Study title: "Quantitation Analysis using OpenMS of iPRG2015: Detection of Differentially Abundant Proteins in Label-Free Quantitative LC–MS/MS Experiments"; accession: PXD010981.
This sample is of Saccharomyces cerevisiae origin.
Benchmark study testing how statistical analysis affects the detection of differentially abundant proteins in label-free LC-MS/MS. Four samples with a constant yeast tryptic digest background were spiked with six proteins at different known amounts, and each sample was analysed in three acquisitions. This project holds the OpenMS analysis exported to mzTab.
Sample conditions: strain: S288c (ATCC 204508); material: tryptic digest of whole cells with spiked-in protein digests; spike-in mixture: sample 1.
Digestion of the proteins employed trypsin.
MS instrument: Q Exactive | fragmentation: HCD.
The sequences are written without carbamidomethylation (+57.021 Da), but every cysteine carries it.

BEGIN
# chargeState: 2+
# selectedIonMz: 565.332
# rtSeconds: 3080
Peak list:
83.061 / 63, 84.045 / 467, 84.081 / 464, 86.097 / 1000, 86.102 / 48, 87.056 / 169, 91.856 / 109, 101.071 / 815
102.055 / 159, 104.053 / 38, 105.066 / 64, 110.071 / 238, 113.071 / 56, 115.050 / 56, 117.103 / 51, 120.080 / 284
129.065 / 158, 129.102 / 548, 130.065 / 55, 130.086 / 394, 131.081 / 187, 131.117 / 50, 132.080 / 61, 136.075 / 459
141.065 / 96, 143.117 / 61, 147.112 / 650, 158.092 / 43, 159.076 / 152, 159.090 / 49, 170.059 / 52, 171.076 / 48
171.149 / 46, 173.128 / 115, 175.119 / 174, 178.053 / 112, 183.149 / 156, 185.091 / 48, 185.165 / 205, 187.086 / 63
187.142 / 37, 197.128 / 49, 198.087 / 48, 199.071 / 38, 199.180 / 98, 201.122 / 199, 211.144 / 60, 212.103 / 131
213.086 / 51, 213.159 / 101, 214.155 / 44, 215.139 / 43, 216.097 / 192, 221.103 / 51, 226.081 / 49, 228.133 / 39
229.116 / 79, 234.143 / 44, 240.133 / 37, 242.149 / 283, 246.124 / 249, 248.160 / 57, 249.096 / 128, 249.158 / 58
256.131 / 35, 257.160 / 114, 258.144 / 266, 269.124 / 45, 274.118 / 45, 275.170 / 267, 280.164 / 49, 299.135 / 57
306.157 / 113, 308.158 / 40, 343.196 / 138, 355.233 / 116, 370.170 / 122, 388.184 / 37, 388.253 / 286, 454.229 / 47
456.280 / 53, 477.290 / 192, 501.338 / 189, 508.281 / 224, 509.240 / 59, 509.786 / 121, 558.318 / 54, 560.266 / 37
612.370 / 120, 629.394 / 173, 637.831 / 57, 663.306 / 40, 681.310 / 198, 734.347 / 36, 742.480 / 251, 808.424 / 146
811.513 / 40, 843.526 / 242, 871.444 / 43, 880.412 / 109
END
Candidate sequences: {"ASQTLQIIQK": 0.99}
Formula: C49H88N14O16
Explained intensity: 51%
Bond coverage: 8 of 9
Species: Saccharomyces cerevisiae
Measured neutral mass: 1128.649 Da
Peak assignments:
- 84.045: Imm-Q-NH3
- 84.081: Imm-K-NH3
- 86.097: Imm-L/I
- 101.071: Imm-Q
- 129.102: y1-H2O
- 130.086: y1-NH3
- 131.081: a2
- 141.065: b2-H2O
- 147.112: y1
- 159.076: b2
- 257.160: y2-H2O
- 258.144: y2-NH3
- 269.124: b3-H2O
- 275.170: y2
- 343.196: int(QTL)
- 355.233: int(LQI)
- 370.170: b4-H2O
- 388.184: b4
- 388.253: y3
- 456.280: int(TLQI)
- 477.290: y8-H2O++
- 501.338: y4
- 612.370: y5-NH3
- 629.394: y5
- 742.480: y6
- 843.526: y7